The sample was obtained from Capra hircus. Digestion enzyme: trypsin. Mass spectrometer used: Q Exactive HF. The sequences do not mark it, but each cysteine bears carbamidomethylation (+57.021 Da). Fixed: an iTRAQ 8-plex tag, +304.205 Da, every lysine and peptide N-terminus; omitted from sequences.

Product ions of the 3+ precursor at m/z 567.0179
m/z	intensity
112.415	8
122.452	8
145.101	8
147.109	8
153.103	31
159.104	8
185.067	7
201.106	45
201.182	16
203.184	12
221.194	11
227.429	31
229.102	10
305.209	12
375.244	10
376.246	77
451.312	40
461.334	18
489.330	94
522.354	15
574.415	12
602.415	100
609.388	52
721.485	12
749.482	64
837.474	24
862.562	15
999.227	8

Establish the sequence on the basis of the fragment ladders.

Converting the precursor at m/z 567.0179 (3+) to neutral mass gives 1698.032 Da.

y-ion series, C-terminus onward, starting at 19.018 (water plus a proton):
y1 451.312: +432.294 = K(+304.21)
y2 522.354: +71.042 = A
y3 609.388: +87.034 = S
y5 837.474: +228.086 = a gap consistent with M + P, or N + N
Mass difference, last y ion to MH+: 861.57 = residues left unassigned

The b series goes from the N-terminus, and its starting value is a proton (1.007):
b1 376.246: +375.239 = A with the terminal +304.21
b2 489.330: +113.084 = L/I
b3 602.415: +113.085 = L/I
b4 749.482: +147.067 = F
b5 862.562: +113.080 = L/I

That gives ALLFL<228.086>SAK; these steps do not settle the rest. Any L could be I.

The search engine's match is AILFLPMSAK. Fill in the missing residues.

PM weighs 228.093, for the gap of 228.086.
The peptide's calculated mass is 1698.036 Da.

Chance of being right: 0.99
Identified fragments: b3 602.415, b2 489.330, b1 376.246, b4 749.482, y3 609.388, y1 451.312, y5 837.474, a2 461.334, b5 862.562, y2 522.354, a4 721.485, intact tag 305.209, a3 574.415